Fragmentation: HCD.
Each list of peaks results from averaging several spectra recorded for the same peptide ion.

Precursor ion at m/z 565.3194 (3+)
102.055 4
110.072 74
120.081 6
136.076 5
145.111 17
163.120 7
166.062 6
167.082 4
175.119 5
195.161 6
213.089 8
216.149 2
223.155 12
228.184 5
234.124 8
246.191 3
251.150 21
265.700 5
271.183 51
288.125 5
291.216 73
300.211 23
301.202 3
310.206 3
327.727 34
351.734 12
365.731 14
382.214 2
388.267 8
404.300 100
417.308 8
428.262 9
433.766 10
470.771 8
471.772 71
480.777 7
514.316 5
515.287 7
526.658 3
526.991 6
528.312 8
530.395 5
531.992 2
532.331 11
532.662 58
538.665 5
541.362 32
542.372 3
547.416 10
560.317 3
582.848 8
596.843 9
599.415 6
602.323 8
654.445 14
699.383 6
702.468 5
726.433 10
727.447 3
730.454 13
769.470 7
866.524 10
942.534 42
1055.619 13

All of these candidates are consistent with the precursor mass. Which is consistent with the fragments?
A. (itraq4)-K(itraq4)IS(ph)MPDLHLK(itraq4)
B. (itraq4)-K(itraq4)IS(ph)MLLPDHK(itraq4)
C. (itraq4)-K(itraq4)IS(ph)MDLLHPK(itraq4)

Candidate A.

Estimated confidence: 99%
Matched peaks:
- 110.072: imm. H
- 145.111: intact tag
- 213.089: internal PD
- 223.155: internal LH-28
- 251.150: internal LH
- 265.700: b2(2+)
- 271.183: y3(2+)
- 291.216: y1
- 300.211: b3-98(2+)
- 327.727: y4(2+)
- 365.731: b4-98(2+)
- 404.300: y2
- 417.308: b1
- 433.766: y6(2+)
- 471.772: b6-98(2+)
- 528.312: b7-98(2+)
- 530.395: b2
- 532.662: parent-98(3+)
- 541.362: y3
- 542.372: y3 isotope
- 596.843: b8-98(2+)
- 599.415: b3-98
- 654.445: y4
- 730.454: b4-98
- 769.470: y5
- 866.524: y6
- 942.534: b6-98
- 1055.619: b7-98